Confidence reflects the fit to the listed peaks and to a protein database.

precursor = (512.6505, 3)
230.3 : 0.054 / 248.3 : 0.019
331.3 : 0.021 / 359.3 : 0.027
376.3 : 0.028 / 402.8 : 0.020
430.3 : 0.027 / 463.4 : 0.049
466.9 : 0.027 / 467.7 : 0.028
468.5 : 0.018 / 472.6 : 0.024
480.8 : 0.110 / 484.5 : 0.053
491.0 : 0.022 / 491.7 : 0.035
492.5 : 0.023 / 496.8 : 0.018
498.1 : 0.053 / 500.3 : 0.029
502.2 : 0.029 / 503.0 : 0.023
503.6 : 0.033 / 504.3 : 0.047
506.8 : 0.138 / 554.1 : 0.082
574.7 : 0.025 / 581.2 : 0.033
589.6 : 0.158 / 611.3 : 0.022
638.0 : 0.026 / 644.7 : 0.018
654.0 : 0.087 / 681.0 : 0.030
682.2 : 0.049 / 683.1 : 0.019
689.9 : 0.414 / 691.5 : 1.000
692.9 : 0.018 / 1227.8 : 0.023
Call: [TMT6plex]-EASSGAAK[TMT6plex]K[TMT6plex]
How sure: 0.90
Lower-ranked matches: none close
Formula: C58[13C]12H121N14[15N]3O20
Calculated monoisotopic mass: 1534.9287 Da
Error: +0.6 ppm
Intensity explained: 16%
Bond coverage: 4 of 8
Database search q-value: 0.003
Protein: Collagen alpha-1(VI) chain (COL6A1, P12109)
Residues: 929-937
Species: Homo sapiens
Labelled peaks:
  376.3 y1
  430.3 b2
  466.9 y5++
  506.8 prec-H2O+++
  554.1 y7++
  589.6 y8++

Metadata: Source organism: Homo sapiens. Enzyme used for proteolysis: trypsin. These are CID spectra acquired on Orbitrap Fusion Lumos. Fragment m/z values are accurate only to about 0.5.